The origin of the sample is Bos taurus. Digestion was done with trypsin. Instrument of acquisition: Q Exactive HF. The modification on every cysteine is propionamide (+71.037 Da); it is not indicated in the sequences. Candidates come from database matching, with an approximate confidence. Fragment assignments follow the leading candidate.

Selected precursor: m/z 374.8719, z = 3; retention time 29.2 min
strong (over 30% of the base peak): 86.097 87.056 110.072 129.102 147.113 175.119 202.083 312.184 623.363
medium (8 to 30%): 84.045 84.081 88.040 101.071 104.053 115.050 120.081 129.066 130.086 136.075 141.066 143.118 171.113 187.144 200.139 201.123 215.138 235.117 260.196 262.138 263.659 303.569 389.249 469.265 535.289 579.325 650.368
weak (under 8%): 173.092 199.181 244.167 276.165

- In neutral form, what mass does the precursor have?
  1121.594 Da, where the mass equals 3 times (m/z − 1.00728).

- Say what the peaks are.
  y1 +R = 175.119; y2 +T = 276.165; y3 +L = 389.249; y4^2 +H = 263.659; y5 +P = 623.363; y5^2 = 312.184; y8^2 +SNL = 469.265; b2 +GG = 115.050; a2 = 87.056; internal-GA-CO = 101.071; internal-GA = 129.066; internal-LT-CO = 187.144; internal-SN = 202.083; internal-LT = 215.138; internal-PH = 235.117; immonium L/I = 86.097; immonium H = 110.072

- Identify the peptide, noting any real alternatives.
  GGASNLPHLTR
Estimated probability: 99%

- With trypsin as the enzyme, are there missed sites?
  No missed sites.

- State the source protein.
  Phosphatidylinositol 3,4,5-trisphosphate 5-phosphatase 2 (INPPL1, E1BBJ7), residues 204 to 214.

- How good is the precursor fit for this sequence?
  The computed m/z is 374.8720; the error is therefore -0.3 ppm.

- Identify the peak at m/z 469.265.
  The ion at m/z 469.265 is y8^2, corresponding to the last 8 residues (SNLPHLTR), charge 2+.